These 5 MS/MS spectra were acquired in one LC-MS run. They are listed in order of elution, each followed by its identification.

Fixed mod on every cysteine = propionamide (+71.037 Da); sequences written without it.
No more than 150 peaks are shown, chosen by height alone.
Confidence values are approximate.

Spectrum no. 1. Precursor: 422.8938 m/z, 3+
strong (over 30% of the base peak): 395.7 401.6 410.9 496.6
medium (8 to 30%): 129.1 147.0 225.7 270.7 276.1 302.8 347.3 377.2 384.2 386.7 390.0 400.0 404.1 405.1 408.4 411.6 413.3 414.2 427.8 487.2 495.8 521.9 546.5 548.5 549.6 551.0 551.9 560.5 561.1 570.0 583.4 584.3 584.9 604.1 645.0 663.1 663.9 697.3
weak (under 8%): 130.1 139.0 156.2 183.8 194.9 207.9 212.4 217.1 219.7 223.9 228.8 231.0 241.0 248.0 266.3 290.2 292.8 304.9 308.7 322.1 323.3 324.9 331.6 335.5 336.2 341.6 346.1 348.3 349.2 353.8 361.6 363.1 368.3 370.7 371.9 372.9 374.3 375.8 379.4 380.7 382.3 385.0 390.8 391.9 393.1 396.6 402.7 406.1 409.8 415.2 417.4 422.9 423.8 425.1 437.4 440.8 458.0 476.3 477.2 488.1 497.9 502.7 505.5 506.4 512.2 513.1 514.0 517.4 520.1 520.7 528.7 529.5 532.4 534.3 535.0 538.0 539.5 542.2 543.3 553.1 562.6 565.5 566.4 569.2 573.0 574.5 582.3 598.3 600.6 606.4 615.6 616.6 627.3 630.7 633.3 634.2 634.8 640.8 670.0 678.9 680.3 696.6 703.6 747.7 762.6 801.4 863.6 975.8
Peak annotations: 147.0 y1+ +K, 377.2 y3+ +TE, 606.4 y5+ +TQ, 560.5 y10++, 363.1 b3+ +M(ox)KS, 476.3 b4+ +L, 302.8 b5++ +K, 561.1 b10++, 129.1 y1-H2O+, 276.1 y2+ or b2+, 496.6 y9++ or b9++
Likeliest peptide: M(ox)KSLKGTQTEK
P(correct): 0.95
Molecular formula: C52H95N15O19S
Precursor mass error: -4.2 ppm
Protein match: Rubrerythrin family protein (Defa_19030, A0ABQ0E9H8)
Location: 1-11
Precursor neutral mass: 1265.660 Da

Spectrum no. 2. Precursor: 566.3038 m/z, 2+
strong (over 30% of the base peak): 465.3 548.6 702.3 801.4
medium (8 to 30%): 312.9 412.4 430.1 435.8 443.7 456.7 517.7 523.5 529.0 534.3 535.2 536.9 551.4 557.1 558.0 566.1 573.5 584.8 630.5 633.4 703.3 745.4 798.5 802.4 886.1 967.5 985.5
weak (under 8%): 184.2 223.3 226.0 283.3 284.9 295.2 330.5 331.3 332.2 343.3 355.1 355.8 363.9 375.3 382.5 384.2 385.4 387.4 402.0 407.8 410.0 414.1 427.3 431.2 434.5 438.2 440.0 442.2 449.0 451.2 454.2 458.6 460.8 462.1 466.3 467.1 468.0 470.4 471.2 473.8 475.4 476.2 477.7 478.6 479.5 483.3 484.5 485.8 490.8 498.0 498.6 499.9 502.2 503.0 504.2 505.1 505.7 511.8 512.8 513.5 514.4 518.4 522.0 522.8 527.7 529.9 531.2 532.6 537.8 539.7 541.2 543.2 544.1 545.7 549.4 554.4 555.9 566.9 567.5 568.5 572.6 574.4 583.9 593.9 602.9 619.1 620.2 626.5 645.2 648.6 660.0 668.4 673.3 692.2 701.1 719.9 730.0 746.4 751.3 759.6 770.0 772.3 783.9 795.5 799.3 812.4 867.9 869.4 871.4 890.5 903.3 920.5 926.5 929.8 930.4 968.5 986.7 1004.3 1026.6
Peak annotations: 502.2 y5+, 573.5 y6+ +A, 702.3 y7+ +E, 801.4 y8+ +V, 465.3 y9++ +K, 430.1 b4+, 630.5 b6+ +EA, 886.1 b9+ +ANA, 443.7 b9++, 985.5 b10+ +V, 312.9 b3-H2O+, 541.2 b5-H2O+, 869.4 b9-NH3+, 967.5 b10-H2O+, 557.1 p-H2O++, 574.4 y6+ isotope, 703.3 y7+ isotope, 802.4 y8+ isotope
Likeliest peptide: SDKVEAANAVK
P(correct): 0.99
Molecular formula: C47H82N14O18
Precursor mass error: -0.1 ppm
Protein match: ABC transporter substrate-binding protein (Defa_13500, A0ABQ0E841)
Location: 78-88
Precursor neutral mass: 1130.593 Da

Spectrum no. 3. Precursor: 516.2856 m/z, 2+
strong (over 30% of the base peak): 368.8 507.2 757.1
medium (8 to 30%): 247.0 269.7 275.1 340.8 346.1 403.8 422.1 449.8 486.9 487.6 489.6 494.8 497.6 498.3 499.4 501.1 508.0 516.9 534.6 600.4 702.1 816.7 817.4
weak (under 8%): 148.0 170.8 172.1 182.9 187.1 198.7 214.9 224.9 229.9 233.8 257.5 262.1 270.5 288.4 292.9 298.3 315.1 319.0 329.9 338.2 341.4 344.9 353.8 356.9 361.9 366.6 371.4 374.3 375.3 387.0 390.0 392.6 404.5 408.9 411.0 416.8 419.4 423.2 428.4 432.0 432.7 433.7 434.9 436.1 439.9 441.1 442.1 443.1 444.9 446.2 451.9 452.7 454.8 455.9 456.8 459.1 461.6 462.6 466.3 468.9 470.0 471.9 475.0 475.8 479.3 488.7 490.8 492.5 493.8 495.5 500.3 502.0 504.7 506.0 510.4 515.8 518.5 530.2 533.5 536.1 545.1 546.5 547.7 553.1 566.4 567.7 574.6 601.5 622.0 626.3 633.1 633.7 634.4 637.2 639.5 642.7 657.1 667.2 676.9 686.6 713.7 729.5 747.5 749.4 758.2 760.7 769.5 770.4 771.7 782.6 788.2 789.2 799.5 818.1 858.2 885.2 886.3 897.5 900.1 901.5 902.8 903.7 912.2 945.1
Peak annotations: 275.1 y2+ +KK, 600.4 y5+ +LPD, 262.1 b2+ +CS, 319.0 b3+ +G, 545.1 b5+ +IL, 757.1 b7+ +PD, 507.2 p-H2O++, 601.5 y5+ isotope, 758.2 b7+ isotope
Likeliest peptide: CSGILPDKK
P(correct): 0.85
Molecular formula: C44H78N12O14S
Precursor mass error: +8.3 ppm
Protein match: Aldehyde ferredoxin oxidoreductase C-terminal domain-containing protein (Defa_04250, A0ABQ0E5E6)
Location: 301-309
Precursor neutral mass: 1030.557 Da

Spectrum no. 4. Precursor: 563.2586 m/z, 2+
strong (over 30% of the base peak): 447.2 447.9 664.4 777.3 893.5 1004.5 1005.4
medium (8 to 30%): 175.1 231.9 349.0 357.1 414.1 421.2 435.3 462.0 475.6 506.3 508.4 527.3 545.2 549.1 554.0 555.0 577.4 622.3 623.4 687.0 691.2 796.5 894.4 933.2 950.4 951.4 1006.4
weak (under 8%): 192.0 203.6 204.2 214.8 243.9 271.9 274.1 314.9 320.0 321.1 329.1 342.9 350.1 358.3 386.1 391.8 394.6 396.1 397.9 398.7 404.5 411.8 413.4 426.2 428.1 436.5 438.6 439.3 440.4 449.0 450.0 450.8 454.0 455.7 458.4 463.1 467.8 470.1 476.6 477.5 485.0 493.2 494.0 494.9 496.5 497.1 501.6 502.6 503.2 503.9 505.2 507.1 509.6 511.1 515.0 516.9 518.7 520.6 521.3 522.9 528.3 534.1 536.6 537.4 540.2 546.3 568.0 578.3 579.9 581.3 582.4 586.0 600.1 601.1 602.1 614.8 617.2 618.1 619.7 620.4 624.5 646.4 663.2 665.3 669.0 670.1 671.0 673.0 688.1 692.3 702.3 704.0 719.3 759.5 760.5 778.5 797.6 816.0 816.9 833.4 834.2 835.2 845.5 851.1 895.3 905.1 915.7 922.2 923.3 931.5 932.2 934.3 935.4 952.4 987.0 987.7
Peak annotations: 175.1 y1+ +R, 435.3 y3+ +PY, 506.3 y4+ +A, 577.4 y5+ +A, 664.4 y6+ +S, 777.3 y7+ +I, 349.0 b2+ +CC, 462.0 b3+ +I, 549.1 b4+ +S, 691.2 b6+ +AA, 602.1 b5-H2O+, 350.1 b2+ isotope, 436.5 y3+ isotope, 463.1 b3+ isotope, 507.1 y4+ isotope, 578.3 y5+ isotope, 665.3 y6+ isotope, 692.3 b6+ isotope, 778.5 y7+ isotope
Likeliest peptide: CCISAAPYR
P(correct): 0.90
Next best: CGPCNSFVR as its M+1 isotope (prob. 0.05)
Molecular formula: C47H76N14O14S2
Precursor mass error: -7.1 ppm
Precursor neutral mass: 1124.503 Da

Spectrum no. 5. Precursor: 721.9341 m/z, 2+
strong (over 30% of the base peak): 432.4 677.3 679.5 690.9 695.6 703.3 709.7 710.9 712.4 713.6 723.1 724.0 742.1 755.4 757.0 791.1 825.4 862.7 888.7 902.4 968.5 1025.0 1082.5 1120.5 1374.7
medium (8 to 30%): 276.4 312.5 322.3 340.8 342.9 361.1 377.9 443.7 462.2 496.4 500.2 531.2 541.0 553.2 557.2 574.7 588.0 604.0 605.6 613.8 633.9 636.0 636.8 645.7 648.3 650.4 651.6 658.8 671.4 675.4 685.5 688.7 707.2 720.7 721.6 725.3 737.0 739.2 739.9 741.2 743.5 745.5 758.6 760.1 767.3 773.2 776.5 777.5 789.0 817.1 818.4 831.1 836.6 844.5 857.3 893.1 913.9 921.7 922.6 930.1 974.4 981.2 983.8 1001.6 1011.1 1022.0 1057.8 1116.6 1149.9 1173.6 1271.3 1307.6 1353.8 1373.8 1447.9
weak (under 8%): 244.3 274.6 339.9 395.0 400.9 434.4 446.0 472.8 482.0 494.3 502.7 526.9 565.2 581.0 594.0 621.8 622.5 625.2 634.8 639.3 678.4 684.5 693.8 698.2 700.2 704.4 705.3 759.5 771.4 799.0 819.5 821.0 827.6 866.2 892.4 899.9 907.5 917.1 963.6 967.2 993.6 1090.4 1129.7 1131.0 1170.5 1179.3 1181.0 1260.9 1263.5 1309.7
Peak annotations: 361.1 y3+ +LTK, 432.4 y4+ +A, 902.4 y9+, 1001.6 y10+ +V, 1129.7 y11+ +Q, 621.8 y12++ +I, 755.4 b7+, 1082.5 b11+, 771.4 y8-H2O+, 993.6 b10-H2O+, 712.4 p-H2O++
Likeliest peptide: SIIQVITGQAALTK
P(correct): 0.90
Molecular formula: C64H115N17O20
Precursor mass error: +2.2 ppm
Protein match: Outer-membrane lipoprotein carrier protein (lolA, A0ABQ0E7J7)
Location: 115-128
Precursor neutral mass: 1441.854 Da

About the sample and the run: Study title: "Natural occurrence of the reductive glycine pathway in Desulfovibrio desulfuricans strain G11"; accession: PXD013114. Sample organism: Desulfovibrio falkowii. Cell pellets sonicated; 10 µg protein on C18 Empore stage-tip, DTT reduction, alkylation, on-tip trypsin digestion; nanoLC (Magic C18AQ) with LTQ-Orbitrap XL, label-free. The sample: strain: G11 (DSM 7057); material: cells; medium: heterotrophic (acetate/H2/CO2/sulphate); time: late exponential phase. Peptides were generated by digestion with trypsin. Method used for fragmentation: CID. Fragment m/z values are accurate only to about 0.5.